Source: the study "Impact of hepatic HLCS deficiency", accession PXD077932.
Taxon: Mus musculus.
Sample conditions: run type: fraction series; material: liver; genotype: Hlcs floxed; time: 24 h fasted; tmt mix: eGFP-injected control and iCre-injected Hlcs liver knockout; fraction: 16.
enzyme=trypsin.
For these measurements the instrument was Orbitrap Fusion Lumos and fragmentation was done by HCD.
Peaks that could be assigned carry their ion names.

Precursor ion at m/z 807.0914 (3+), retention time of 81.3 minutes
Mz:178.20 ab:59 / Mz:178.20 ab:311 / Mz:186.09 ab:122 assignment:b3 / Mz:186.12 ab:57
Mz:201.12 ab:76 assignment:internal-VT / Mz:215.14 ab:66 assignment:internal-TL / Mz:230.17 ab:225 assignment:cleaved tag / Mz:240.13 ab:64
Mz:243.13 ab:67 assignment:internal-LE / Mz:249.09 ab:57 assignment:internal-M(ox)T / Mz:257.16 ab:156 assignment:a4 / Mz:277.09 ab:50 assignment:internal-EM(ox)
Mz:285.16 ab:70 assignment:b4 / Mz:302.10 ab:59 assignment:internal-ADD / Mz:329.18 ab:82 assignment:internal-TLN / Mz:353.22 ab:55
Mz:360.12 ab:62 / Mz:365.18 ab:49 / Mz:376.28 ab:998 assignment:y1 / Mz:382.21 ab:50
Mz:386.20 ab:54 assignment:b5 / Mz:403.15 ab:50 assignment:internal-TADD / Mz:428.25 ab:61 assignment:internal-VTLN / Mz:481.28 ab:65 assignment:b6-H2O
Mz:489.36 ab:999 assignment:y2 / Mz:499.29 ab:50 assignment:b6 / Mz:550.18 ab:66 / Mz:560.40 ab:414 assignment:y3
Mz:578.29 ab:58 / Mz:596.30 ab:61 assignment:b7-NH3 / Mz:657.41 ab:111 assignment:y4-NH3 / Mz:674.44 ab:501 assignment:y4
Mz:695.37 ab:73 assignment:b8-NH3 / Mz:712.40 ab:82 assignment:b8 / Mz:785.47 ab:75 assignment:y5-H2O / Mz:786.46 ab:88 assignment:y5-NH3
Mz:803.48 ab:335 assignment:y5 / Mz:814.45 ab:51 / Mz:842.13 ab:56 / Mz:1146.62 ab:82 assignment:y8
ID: GAGVTLNVLEM(ox)TADDLENALK(tmt)
Match confidence: 0.99
Mods: oxidation on M11 and a TMT 6/10/11-plex tag on K21
Formula: C100[13C]4H176N25[15N]O37S
Cleavages seen: 11 of 20
Measured neutral mass: 2418.252 Da